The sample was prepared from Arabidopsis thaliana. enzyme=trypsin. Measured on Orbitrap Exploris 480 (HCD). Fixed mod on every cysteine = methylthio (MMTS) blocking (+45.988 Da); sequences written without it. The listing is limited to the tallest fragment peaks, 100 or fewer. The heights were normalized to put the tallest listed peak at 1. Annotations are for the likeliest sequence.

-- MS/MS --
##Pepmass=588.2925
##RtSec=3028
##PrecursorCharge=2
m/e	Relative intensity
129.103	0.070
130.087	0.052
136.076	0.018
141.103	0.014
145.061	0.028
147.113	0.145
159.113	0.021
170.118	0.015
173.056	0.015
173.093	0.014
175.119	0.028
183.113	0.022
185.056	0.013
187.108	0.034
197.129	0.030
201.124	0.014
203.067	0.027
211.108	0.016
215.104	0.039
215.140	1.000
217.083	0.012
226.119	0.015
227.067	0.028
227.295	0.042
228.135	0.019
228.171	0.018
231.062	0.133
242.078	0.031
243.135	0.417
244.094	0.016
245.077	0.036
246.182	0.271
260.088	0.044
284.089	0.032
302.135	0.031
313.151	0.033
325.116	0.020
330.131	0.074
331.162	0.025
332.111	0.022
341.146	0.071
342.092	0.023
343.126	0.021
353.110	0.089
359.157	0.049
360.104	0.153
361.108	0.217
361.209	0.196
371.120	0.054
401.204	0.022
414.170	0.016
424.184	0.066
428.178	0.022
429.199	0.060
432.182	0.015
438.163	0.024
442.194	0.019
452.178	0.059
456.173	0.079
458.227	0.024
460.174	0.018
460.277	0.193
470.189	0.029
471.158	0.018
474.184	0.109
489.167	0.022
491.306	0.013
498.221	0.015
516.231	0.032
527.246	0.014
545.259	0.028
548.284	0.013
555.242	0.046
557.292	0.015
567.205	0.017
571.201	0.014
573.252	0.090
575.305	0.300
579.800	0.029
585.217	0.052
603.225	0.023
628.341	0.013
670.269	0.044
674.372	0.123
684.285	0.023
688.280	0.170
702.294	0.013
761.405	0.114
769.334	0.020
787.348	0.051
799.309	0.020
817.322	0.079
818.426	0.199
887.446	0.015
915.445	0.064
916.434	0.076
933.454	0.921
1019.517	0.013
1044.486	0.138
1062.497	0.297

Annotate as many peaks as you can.
147.11: y1 +K | 246.18: y2 +V | 361.21: y3 +D | 460.28: y4 +V | 575.31: y5 +D | 674.37: y6 +V | 761.41: y7 +S | 818.43: y8 +G | 933.45: y9 +N[Deamidated] | 1062.50: y10 +E | 243.14: b2 +IE | 129.10: y1-H2O | 130.09: y1-NH3 | 228.17: y2-H2O | 557.29: y5-H2O | 401.20: y8-NH3 2+ | 915.45: y9-H2O | 916.43: y9-NH3 | 458.23: y9-H2O 2+ | 1044.49: y10-H2O | 215.14: a2 | 145.06: int GS | 159.11: int SV-CO | 173.06: int N[Deamidated]G | 187.11: int SV | 215.10: int VD | 217.08: int EN[Deamidated]-CO | 227.07: int EN[Deamidated]-H2O | 242.08: int N[Deamidated]GS-H2O | 245.08: int EN[Deamidated] | 260.09: int N[Deamidated]GS | 302.14: int SVD | 330.13: int DVD | 359.16: int N[Deamidated]GSV | 429.20: int VDVD

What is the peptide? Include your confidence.
IEN[Deamidated]GSVDVDVK
Confidence in the match: confident, 99%
Not ruled out: n/a

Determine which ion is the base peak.
It is a2 at m/z 215.140: the first 2 residues (IE), charge 1+, minus CO.